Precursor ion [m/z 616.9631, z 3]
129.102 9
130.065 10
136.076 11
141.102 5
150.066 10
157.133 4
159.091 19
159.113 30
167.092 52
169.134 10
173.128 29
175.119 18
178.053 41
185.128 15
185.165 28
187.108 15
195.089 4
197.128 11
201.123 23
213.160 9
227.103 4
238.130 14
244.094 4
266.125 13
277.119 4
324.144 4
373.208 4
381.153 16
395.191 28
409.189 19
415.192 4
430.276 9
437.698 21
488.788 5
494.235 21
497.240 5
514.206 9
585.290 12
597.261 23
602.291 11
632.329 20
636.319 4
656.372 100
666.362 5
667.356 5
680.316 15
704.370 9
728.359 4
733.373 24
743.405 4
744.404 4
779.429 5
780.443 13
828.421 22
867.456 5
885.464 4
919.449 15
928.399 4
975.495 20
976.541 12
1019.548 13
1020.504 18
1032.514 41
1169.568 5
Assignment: H(+57.02)ADIWHGFGDPEVVGR (weak, 60%) or (+57.02)-HADIWHGFGDPEVVGR (very weak, 30%)
Source protein: Luciferase-like domain-containing protein (RAM_11815, A0A9R0NUG8)
Protein positions: 174-189
Taxon: Amycolatopsis mediterranei
Precursor neutral mass: 1847.867 Da
Annotation for the leading candidate:
* 656.372 = y6
* 167.092 = a1
* 1032.514 = y10
* 597.261 = b10^2
* 828.421 = y8
* 494.235 = b4
* 437.698 = b7^2
* 975.495 = y9
* 409.189 = b6^2
* 159.091 = imm W
* 175.119 = y1
* 381.153 = b3
* 680.316 = b5
* 238.130 = a2
* 266.125 = b2
* 585.290 = y11^2
* 430.276 = y4
* 1169.568 = y11
* 227.103 = int(PE)
* 324.144 = int(WH)
* 195.089 = int(HG)

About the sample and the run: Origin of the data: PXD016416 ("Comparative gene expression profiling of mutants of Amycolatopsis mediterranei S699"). The sample analysed here came from Amycolatopsis mediterranei S699. The sample: material: cells. enzyme=trypsin. Mass spectrometer: Q Exactive.